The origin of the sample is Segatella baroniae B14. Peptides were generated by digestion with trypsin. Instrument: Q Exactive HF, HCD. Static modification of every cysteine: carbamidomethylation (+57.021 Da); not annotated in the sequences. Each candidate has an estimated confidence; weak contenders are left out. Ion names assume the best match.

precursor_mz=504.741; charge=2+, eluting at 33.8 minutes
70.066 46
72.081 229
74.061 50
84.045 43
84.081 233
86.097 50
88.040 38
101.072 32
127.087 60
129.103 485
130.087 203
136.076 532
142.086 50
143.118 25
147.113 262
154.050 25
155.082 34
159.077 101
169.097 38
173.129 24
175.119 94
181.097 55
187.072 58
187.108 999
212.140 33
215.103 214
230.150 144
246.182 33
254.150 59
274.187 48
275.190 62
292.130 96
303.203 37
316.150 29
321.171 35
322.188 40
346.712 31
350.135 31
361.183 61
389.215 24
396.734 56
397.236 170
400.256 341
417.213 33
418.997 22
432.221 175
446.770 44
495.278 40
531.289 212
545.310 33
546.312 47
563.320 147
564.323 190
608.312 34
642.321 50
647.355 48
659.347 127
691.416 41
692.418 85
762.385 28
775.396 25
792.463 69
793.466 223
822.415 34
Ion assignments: 175.12: y1, 361.18: y3, 432.22: y4, 531.29: y5, 659.35: y6, 822.42: y7, 187.07: b2, 350.14: b3, 642.32: y6-NH3, 321.17: y6-H2O 2+, 88.04: a1, 159.08: a2, 72.08: imm V, 84.05: imm E-H2O, 101.07: imm Q, 136.08: imm Y
Peptide matches:
  DAYQVAGER (0.99)
Chemical formula: C42H65N13O16 | Theoretical neutral mass: 1007.4672 Da | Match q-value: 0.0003 | Protein: Small ribosomal subunit protein uS5 (rpsE, D8E044) | Location: 150-158 | Species: Segatella baroniae | Precursor neutral mass: 1007.467 Da
Probable second peptide in the scan: DVTKYPGVK, charge 2, m/z 503.78; its peaks: 147.11: y1, 215.10: b2, 246.18: y2, 303.20: y3, 316.15: b3, 400.26: y4, 563.32: y5, 691.42: y6, 792.46: y7